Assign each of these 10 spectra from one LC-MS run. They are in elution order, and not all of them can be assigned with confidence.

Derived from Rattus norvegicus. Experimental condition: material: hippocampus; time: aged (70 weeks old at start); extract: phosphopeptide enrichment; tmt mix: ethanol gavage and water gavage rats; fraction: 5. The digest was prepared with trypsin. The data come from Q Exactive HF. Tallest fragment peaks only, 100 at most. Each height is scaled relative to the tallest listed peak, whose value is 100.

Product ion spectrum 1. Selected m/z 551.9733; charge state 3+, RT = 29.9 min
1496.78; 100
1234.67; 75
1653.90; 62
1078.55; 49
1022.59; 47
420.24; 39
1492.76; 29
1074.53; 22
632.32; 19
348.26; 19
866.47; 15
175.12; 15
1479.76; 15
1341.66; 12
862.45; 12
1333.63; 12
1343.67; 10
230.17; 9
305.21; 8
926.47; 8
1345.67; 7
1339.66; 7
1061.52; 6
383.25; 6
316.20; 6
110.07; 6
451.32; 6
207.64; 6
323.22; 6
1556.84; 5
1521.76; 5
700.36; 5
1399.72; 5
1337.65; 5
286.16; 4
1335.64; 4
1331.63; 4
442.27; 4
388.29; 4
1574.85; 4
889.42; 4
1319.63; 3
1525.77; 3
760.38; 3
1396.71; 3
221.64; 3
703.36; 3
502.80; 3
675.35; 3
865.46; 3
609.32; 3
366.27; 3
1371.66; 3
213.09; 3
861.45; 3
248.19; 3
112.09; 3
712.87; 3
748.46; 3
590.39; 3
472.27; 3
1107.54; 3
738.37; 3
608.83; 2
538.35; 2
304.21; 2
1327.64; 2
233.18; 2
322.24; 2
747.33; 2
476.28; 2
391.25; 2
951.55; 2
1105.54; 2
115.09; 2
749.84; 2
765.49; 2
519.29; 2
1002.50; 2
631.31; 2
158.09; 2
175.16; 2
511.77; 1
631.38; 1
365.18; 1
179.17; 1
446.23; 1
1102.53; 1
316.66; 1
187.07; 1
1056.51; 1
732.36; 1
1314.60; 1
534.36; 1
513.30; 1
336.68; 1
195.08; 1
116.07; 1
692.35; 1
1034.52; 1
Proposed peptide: (+304.21)-DPDAGEGTK(+304.21)R
How sure: 99%
Assigned peaks: 112.09 (immonium R-NH3), 158.09 (y1-NH3+), 175.12 (y1+), 304.21 (y2++), 305.21 (whole tag), 383.25 (y4++), 420.24 (b1+), 476.28 (y6++), 590.39 (y2-NH3+), 608.83 (y9-H2O++), 609.32 (y9-NH3++), 632.32 (b3+), 703.36 (b4+), 748.46 (y4-NH3+), 760.38 (b5+), 765.49 (y4+), 889.42 (b6+), 951.55 (y6+), 1022.59 (y7+), 1234.67 (y9+), 1653.90 (p+)

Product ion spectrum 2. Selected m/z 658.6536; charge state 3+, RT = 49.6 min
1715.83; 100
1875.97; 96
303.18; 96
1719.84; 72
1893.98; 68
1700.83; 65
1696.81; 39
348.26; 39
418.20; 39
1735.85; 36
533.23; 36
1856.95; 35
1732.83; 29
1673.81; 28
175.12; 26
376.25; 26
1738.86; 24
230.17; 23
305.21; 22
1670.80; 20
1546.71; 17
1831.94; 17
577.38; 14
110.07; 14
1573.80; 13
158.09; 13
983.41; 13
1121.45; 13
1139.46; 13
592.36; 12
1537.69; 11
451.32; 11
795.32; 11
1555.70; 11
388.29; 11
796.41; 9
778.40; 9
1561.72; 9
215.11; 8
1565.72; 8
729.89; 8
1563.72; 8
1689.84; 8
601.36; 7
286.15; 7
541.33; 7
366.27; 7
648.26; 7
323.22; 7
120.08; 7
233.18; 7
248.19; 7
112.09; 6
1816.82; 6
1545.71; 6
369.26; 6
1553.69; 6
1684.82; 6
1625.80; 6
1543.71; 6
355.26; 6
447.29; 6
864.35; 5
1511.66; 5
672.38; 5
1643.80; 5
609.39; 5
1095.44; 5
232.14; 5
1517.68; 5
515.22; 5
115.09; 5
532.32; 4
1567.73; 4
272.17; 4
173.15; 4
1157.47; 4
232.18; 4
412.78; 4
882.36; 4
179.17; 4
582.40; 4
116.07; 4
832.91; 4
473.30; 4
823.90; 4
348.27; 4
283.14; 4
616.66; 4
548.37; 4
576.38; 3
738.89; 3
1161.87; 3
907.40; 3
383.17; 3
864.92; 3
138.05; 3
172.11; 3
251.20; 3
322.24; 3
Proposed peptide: (+304.21)-K(+304.21)SS(+79.97)TSFDDDAGR
How sure: 98%
Assigned peaks: 112.09 (immonium R-NH3), 120.08 (immonium F), 158.09 (y1-NH3+), 175.12 (y1+), 215.11 (y2-NH3+), 232.14 (y2+), 286.15 (y3-NH3+), 303.18 (y3+), 305.21 (whole tag), 369.26 (b1++), 412.78 (b2++), 418.20 (y4+), 447.29 (b3-H3PO4++), 515.22 (y5-H2O+), 533.23 (y5+), 541.33 (b5-H3PO4++), 648.26 (y6+), 672.38 (b7-H3PO4++), 729.89 (b8-H3PO4++), 795.32 (y7+), 864.35 (y8-H2O+), 882.36 (y8+), 983.41 (y9+), 1139.46 (y11-H3PO4+), 1573.80 (b9-H3PO4+)

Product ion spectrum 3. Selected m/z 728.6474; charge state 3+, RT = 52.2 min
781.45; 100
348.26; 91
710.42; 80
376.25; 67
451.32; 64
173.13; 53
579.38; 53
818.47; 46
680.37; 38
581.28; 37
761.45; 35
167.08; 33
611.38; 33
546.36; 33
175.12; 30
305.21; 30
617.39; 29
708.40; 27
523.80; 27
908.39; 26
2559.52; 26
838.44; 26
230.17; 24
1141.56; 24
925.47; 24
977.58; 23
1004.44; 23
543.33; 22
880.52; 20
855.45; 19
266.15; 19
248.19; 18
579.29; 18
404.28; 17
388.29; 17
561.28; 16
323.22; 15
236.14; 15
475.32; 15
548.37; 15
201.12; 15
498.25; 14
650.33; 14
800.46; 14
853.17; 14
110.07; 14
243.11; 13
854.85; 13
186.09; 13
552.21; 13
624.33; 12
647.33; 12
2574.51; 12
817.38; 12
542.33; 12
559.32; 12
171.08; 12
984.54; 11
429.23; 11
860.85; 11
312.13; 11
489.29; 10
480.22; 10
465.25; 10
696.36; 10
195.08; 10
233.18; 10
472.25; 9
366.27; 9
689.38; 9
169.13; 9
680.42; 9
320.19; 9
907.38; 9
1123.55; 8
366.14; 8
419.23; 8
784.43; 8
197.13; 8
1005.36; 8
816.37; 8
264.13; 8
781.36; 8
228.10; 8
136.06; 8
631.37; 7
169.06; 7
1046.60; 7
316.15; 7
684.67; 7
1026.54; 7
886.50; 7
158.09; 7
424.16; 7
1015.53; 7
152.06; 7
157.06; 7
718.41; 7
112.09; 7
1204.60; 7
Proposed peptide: (+304.21)-VAAAGSGPS(+79.97)PPC(+57.02)S(+79.97)PGHDR
How sure: 99%
Assigned peaks: 110.07 (immonium H), 112.09 (immonium R-NH3), 158.09 (y1-NH3+), 175.12 (y1+), 305.21 (whole tag), 404.28 (b1+), 475.32 (b2+), 546.36 (b3+), 581.28 (y5+), 617.39 (b4+), 761.45 (b6+), 800.46 (b7-H2O+), 818.47 (b7+), 907.38 (y8-H3PO4+), 984.54 (b9-H3PO4+), 1004.44 (y9-H3PO4+), 1005.36 (y8+)

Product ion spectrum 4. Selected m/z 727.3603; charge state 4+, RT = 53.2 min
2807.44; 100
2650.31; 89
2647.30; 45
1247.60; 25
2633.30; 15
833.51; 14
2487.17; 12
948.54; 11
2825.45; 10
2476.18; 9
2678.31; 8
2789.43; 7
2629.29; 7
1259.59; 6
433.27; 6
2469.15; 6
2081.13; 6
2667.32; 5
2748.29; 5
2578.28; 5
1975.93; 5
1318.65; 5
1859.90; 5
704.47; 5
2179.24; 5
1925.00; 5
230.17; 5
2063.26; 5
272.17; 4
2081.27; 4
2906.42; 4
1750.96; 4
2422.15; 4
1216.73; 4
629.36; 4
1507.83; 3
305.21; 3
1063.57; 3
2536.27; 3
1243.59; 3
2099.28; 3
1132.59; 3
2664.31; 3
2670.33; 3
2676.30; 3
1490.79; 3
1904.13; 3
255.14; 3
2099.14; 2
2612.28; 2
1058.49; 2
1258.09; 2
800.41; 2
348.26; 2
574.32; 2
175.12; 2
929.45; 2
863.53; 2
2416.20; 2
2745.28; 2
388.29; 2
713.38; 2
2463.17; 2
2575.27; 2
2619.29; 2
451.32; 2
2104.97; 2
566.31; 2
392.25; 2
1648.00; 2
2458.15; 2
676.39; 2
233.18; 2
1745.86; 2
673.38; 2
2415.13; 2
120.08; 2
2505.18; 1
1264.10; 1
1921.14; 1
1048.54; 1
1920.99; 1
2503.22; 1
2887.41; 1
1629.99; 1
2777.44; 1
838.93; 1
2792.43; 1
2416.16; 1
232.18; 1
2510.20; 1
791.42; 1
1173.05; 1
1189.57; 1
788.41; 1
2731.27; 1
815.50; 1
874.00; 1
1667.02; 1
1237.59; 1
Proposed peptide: (+304.21)-SSSFSEEK(+304.21)GES(+79.97)DDEK(+304.21)PR
How sure: 90%
Assigned peaks: 120.08 (immonium F), 175.12 (y1+), 255.14 (y2-NH3+), 272.17 (y2+), 305.21 (whole tag), 392.25 (b1+), 566.31 (b3+), 704.47 (y3+), 713.38 (b4+), 800.41 (b5+), 815.50 (y4-H2O+), 833.51 (y4+), 838.93 (b10++), 929.45 (b6+), 948.54 (y5+), 1048.54 (y13-H3PO4++), 1058.49 (b7+), 1063.57 (y6+), 1132.59 (y7-H3PO4+), 1258.09 (y16++), 1318.65 (y9-H3PO4+), 1490.79 (b8+), 1750.96 (y10-H3PO4+), 1975.93 (b13-H3PO4+), 2104.97 (b14-H3PO4+), 2906.42 (p+)

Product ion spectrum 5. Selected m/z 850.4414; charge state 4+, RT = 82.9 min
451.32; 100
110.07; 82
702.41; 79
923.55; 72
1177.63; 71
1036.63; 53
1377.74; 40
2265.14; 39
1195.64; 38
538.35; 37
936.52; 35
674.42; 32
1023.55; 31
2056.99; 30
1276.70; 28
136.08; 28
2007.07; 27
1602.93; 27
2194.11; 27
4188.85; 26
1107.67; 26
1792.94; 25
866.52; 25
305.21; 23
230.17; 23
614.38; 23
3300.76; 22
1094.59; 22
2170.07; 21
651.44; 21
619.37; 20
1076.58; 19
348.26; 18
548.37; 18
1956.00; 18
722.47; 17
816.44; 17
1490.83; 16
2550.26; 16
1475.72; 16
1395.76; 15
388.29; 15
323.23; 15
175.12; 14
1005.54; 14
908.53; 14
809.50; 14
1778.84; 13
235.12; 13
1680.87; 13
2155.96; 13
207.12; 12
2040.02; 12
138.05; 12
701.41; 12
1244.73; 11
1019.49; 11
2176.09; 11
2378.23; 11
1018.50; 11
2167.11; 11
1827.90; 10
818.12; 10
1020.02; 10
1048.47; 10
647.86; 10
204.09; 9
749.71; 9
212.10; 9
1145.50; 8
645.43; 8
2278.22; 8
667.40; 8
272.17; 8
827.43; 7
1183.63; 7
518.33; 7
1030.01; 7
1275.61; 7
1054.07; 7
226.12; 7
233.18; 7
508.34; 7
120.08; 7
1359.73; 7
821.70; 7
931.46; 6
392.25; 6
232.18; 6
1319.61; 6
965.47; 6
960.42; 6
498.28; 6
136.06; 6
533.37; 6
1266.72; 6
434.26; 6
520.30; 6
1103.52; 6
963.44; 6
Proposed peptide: (+304.21)-SQS(+79.97)LPHSATVTLSGTSDTHALGGSALSK(+304.21)
How sure: 98%
Assigned peaks: 110.07 (immonium H), 207.12 (internal PH-CO), 235.12 (internal PH), 305.21 (whole tag), 392.25 (b1+), 451.32 (y1+), 520.30 (b2+), 538.35 (y2+), 647.86 (b10-H3PO4++), 651.44 (y3+), 702.41 (b4-H3PO4+), 722.47 (y4+), 809.50 (y5+), 866.52 (y6+), 923.55 (y7+), 936.52 (b6-H3PO4+), 1023.55 (b7-H3PO4+), 1036.63 (y8+), 1094.59 (b8-H3PO4+), 1103.52 (b7-H2O+), 1107.67 (y9+), 1195.64 (b9-H3PO4+), 1244.73 (y10+), 1275.61 (b9-H2O+), 1395.76 (b11-H3PO4+), 1475.72 (b11-H2O+), 1792.94 (y16+), 1956.00 (b17-H3PO4+), 2007.07 (y18+), 2194.11 (b19-H3PO4+), 2265.14 (b20-H3PO4+), 2278.22 (y21+), 2378.23 (b21-H3PO4+)

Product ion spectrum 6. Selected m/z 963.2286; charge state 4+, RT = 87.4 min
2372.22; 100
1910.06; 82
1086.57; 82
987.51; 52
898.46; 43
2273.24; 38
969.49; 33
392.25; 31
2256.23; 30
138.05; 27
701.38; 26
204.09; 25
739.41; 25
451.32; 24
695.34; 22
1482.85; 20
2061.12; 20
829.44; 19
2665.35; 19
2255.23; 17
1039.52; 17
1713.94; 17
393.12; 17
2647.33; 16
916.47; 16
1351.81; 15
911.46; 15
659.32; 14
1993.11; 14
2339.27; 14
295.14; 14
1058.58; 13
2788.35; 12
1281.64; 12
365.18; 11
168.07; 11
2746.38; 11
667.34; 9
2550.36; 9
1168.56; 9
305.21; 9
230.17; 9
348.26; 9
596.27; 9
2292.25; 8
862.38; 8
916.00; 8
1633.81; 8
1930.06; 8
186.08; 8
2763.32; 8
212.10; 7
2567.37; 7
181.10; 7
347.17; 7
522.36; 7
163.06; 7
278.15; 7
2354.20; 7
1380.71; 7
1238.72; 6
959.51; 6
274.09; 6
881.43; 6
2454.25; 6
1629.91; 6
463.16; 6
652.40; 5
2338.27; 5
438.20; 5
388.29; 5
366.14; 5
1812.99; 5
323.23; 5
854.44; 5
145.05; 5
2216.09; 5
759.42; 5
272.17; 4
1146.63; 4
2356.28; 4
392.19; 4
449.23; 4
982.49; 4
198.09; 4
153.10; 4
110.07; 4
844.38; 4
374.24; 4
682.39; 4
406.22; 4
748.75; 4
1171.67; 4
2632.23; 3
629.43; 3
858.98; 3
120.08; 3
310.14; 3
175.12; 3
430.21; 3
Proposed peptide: (+304.21)-SPPDQSAVPNT(+79.97)PPST(+79.97)PVK(+304.21)LEGAGDGC(+57.02)AK(+304.21)
How sure: 50%
Close rivals: (+304.21)-SPPDQSAVPNT(+79.97)PPS(+79.97)TPVK(+304.21)LEGAGDGC(+57.02)AK(+304.21) - 25%; (+304.21)-SPPDQSAVPNTPPS(+79.97)T(+79.97)PVK(+304.21)LEGAGDGC(+57.02)AK(+304.21) - 20%
These differ only in where the modification sits.
Assigned peaks (top candidate): 212.10 (internal PN), 305.21 (whole tag), 310.14 (internal PPD), 392.25 (b1+), 393.12 (internal PNT(+79.97)), 438.20 (internal PPDQ), 451.32 (y1+), 463.16 (internal T(+79.97)PPS), 522.36 (y2+), 596.27 (internal PPDQSA), 629.43 (internal PVK(+304.21)), 682.39 (y3+), 701.38 (b4+), 739.41 (y4+), 829.44 (b5+), 854.44 (y5+), 898.46 (b6-H2O+), 911.46 (y6+), 916.47 (b6+), 959.51 (a7+), 969.49 (b7-H2O+), 982.49 (y7+), 987.51 (b7+), 1039.52 (y8+), 1058.58 (a8+), 1086.57 (b8+), 1168.56 (y9+), 1281.64 (y10+), 1380.71 (b11-H3PO4+), 1713.94 (y11+), 1910.06 (y13+), 1993.11 (y14-H3PO4+), 2354.20 (y17-H2O+), 2372.22 (y17+)

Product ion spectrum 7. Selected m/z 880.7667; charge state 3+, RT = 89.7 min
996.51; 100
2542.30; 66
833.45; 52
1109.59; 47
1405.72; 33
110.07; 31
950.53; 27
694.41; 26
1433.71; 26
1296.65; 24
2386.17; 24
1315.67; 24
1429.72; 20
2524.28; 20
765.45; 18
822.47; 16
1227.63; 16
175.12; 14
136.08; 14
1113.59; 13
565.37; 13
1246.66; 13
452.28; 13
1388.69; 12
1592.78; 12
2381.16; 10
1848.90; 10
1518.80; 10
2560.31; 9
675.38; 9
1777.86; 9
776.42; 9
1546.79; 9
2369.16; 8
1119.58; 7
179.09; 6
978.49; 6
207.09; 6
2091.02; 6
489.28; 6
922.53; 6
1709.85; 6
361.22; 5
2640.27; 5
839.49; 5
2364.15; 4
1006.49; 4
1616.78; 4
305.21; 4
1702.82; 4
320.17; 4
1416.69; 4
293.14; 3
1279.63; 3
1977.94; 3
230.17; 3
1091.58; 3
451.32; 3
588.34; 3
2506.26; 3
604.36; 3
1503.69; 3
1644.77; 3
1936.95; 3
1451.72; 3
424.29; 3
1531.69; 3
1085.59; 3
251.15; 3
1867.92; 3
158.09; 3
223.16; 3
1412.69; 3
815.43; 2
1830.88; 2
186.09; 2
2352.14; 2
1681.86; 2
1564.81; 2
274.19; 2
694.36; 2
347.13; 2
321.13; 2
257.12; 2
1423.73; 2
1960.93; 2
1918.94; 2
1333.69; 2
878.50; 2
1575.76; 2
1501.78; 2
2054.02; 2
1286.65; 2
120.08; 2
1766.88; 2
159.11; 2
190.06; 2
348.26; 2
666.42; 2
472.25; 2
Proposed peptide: (+304.21)-FIEAGQYNS(+79.97)HLYGTSVQSVR
How sure: 99%
Assigned peaks: 110.07 (immonium H), 120.08 (immonium F), 136.08 (immonium Y), 158.09 (y1-NH3+), 175.12 (y1+), 186.09 (internal GQ), 223.16 (internal HL-CO), 251.15 (internal HL), 257.12 (internal AGQ), 274.19 (y2+), 305.21 (whole tag), 361.22 (y3+), 424.29 (a1+), 452.28 (b1+), 472.25 (y4-NH3+), 489.28 (y4+), 565.37 (b2+), 588.34 (y5+), 666.42 (a3+), 675.38 (y6+), 694.41 (b3+), 765.45 (b4+), 776.42 (y7+), 815.43 (y8-H2O+), 822.47 (b5+), 833.45 (y8+), 922.53 (a6+), 950.53 (b6+), 978.49 (y9-H2O+), 996.51 (y9+), 1085.59 (a7+), 1091.58 (y10-H2O+), 1109.59 (y10+), 1113.59 (b7+), 1227.63 (b8+), 1246.66 (y11+), 1296.65 (b9-H3PO4+), 1315.67 (y12-H3PO4+), 1429.72 (y13-H3PO4+), 1433.71 (b10-H3PO4+), 1503.69 (a10+), 1531.69 (b10+), 1546.79 (b11-H3PO4+), 1592.78 (y14-H3PO4+), 1616.78 (a11+), 1644.77 (b11+), 1709.85 (b12-H3PO4+), 1766.88 (b13-H3PO4+), 1777.86 (y16-H3PO4+), 1848.90 (y17-H3PO4+), 1867.92 (b14-H3PO4+), 1977.94 (y18-H3PO4+), 2054.02 (b16-H3PO4+), 2091.02 (y19-H3PO4+), 2640.27 (p+)

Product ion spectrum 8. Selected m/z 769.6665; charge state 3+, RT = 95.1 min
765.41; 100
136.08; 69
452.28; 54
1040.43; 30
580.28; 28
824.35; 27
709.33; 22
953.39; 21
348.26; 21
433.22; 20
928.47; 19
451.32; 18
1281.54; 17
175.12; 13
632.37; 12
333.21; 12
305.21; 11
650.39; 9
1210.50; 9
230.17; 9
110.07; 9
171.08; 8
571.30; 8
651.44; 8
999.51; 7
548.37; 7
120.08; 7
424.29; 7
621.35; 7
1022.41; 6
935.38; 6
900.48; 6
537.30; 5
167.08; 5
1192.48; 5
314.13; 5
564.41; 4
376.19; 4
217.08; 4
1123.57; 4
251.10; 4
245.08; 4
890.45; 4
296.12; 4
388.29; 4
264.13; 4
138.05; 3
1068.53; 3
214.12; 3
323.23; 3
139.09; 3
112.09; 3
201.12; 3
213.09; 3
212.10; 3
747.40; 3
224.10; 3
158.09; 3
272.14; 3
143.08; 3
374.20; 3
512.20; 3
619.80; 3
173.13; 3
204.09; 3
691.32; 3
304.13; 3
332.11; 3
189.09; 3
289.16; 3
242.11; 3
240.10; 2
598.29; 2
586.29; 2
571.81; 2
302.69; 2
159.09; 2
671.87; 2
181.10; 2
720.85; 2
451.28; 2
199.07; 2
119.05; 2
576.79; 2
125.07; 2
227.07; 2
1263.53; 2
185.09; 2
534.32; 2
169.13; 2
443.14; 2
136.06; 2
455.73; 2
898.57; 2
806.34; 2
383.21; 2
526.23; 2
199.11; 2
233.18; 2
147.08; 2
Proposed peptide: (+304.21)-FPTDYAS(+79.97)TSEDEFGSNR
How sure: 70%
Close rivals: (+304.21)-FPTDYAST(+79.97)SEDEFGSNR - 20%; (+304.21)-FPTDYASTS(+79.97)EDEFGSNR - 5%
These differ only in where the modification sits.
Assigned peaks (top candidate): 112.09 (immonium R-NH3), 120.08 (immonium F), 136.08 (immonium Y), 158.09 (y1-NH3+), 171.08 (internal TS-H2O), 175.12 (y1+), 181.10 (internal PT-H2O), 189.09 (internal TS), 199.07 (internal TD-H2O), 199.11 (internal PT), 217.08 (internal TD), 227.07 (internal ED-H2O), 245.08 (internal ED), 272.14 (y2-NH3+), 289.16 (y2+), 296.12 (internal PTD-H2O), 305.21 (whole tag), 314.13 (internal PTD), 332.11 (internal SED), 376.19 (y3+), 424.29 (a1+), 433.22 (y4+), 452.28 (b1+), 580.28 (y5+), 632.37 (b3-H2O+), 650.39 (b3+), 691.32 (y6-H2O+), 709.33 (y6+), 747.40 (b4-H2O+), 765.41 (b4+), 806.34 (y7-H2O+), 824.35 (y7+), 900.48 (a5+), 928.47 (b5+), 935.38 (y8-H2O+), 953.39 (y8+), 999.51 (b6+), 1022.41 (y9-H2O+), 1040.43 (y9+), 1068.53 (b7-H3PO4+), 1210.50 (y11-H3PO4+), 1281.54 (y12-H3PO4+)

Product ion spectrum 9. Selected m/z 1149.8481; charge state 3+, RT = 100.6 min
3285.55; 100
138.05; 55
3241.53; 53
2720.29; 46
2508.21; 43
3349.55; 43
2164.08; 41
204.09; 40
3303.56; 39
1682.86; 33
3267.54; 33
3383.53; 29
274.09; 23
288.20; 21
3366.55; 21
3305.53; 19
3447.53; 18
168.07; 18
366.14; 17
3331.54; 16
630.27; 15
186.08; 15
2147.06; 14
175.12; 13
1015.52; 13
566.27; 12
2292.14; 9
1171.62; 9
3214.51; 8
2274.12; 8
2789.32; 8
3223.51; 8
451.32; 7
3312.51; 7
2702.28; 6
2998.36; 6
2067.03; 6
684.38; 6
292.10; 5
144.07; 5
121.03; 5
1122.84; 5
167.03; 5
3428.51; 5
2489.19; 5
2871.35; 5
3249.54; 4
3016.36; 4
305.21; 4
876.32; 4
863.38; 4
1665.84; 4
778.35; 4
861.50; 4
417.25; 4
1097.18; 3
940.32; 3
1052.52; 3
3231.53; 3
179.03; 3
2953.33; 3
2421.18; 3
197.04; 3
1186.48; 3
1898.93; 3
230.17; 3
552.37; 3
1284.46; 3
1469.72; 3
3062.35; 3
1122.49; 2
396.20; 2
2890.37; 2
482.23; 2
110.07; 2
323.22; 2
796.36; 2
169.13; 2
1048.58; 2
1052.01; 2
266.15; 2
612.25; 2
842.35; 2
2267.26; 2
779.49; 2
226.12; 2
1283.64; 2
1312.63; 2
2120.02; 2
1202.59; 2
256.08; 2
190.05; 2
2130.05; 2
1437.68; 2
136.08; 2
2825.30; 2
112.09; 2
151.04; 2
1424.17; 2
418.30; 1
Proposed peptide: (+42.01)-M(+15.99)NRTS(+79.97)PDSEQPPASEPVWERPWSVEEIR
How sure: 98%
Assigned peaks: 112.09 (immonium R-NH3), 175.12 (y1+), 190.05 (b1+), 266.15 (internal PPA), 288.20 (y2+), 396.20 (b3-CH4SO+), 417.25 (y3+), 482.23 (internal PPASE), 630.27 (b5-H3PO4+), 842.35 (b7-H3PO4+), 876.32 (b7-CH4SO+), 940.32 (b7+), 1015.52 (y8+), 1171.62 (y9+), 1186.48 (b10-H3PO4+), 1202.59 (y20-NH3++), 1283.64 (y10-NH3+), 1284.46 (b10+), 1469.72 (y11-NH3+), 1665.84 (y13-NH3+), 1682.86 (y13+), 1898.93 (y15+), 2067.03 (y17+), 2147.06 (y18-NH3+), 2164.08 (y18+), 2274.12 (y19-H2O+), 2292.14 (y19+), 2421.18 (y20+), 2508.21 (y21+), 2702.28 (y23-H2O+), 2720.29 (y23+), 2789.32 (y24-H3PO4+), 2890.37 (y25-H3PO4+), 3062.35 (b26-H3PO4+), 3447.53 (p+)

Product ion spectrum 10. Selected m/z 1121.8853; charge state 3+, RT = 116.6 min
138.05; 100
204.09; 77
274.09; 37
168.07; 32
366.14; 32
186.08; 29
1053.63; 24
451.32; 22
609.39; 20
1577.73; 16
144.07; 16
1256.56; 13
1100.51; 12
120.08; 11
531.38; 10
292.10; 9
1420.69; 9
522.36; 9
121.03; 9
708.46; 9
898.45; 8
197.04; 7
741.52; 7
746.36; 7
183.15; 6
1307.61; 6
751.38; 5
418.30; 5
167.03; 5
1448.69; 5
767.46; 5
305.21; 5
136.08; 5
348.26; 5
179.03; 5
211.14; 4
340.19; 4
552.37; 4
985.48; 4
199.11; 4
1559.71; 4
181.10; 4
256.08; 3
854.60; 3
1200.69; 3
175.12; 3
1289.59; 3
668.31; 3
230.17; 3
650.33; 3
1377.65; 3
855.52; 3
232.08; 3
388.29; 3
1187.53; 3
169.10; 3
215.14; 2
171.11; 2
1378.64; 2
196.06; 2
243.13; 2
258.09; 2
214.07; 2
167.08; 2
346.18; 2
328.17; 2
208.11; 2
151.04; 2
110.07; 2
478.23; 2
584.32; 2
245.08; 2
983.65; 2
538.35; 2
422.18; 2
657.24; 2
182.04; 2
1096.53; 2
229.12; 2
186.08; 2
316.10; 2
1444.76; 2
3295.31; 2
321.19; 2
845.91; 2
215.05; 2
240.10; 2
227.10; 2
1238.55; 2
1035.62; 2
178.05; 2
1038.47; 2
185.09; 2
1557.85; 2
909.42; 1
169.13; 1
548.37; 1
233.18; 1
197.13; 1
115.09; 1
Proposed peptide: (+304.21)-ESETFSDSS(+79.97)PIEIIDEFPTFVSAK(+304.21)
How sure: 98%
Assigned peaks: 120.08 (immonium F), 305.21 (whole tag), 328.17 (internal FPT-H2O), 340.19 (internal PIE), 346.18 (internal FPT), 451.32 (y1+), 522.36 (y2+), 609.39 (y3+), 650.33 (b3+), 708.46 (y4+), 751.38 (b4+), 855.52 (y5+), 898.45 (b5+), 985.48 (b6+), 1035.62 (y7-H2O+), 1053.63 (y7+), 1100.51 (b7+), 1187.53 (b8+), 1200.69 (y8+), 1256.56 (b9-H3PO4+), 1444.76 (y10+), 1557.85 (y11+)